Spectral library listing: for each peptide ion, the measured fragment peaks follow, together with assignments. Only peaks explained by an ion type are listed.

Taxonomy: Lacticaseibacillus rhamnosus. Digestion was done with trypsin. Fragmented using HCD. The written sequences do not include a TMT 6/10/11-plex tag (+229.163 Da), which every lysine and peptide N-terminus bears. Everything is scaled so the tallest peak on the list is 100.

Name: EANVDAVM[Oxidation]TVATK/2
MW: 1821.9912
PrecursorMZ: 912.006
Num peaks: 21
230.170 10 intact tag
359.214 5 b1
376.276 5 y1
430.251 3 b2
477.323 5 y2
544.293 5 b3
548.360 7 y3
615.370 3 a4
643.363 4 b4
647.429 4 y4
748.476 4 y5
758.389 15 b5
829.424 6 b6
831.515 6 y6-64
880.003 100 p-64^2
900.496 5 a7
902.998 3 p-18^2
928.490 5 b7
1011.534 3 b8-64
1065.618 3 y8
1116.644 4 y9-64
Confidence: 99%

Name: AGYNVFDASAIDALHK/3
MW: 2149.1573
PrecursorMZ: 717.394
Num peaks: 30
110.072 31 immonium H
120.081 58 immonium F
230.171 41 intact tag
257.171 58 y2^2
263.103 28 int. FD
300.156 11 int. AID
313.713 11 y3^2
334.141 9 int. FDA
349.231 10 y4^2
358.228 9 b2
362.171 10 int. VFD
376.277 94 y1
387.188 8 int. SAID
406.747 11 y5^2
463.289 8 y6^2
498.807 14 y7^2
513.336 100 y2
521.292 10 b3
542.323 9 y8^2
626.420 26 y3
635.336 80 b4
697.457 33 y4
734.406 94 b5
812.483 49 y5
881.472 19 b6
925.569 19 y6
996.499 35 b7
1067.536 15 b8
1083.634 12 y8
1225.608 23 b10
Confidence: 99%

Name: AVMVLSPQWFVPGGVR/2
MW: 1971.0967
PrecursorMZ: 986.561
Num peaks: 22
159.092 10 immonium W
175.119 18 y1
226.119 11 int. PQ
230.171 61 intact tag
273.212 21 a1
301.208 58 b1
372.282 19 a2
400.276 59 b2
468.258 21 y5-17
485.284 45 y5
531.316 100 b3
584.351 17 y6
630.386 70 b4
830.500 47 b6
1055.619 18 b8
1142.612 50 y10
1229.634 43 y11
1342.725 51 y12
1388.747 11 b10
1441.806 20 y13
1572.832 44 y14
1671.896 22 y15
Confidence: 99%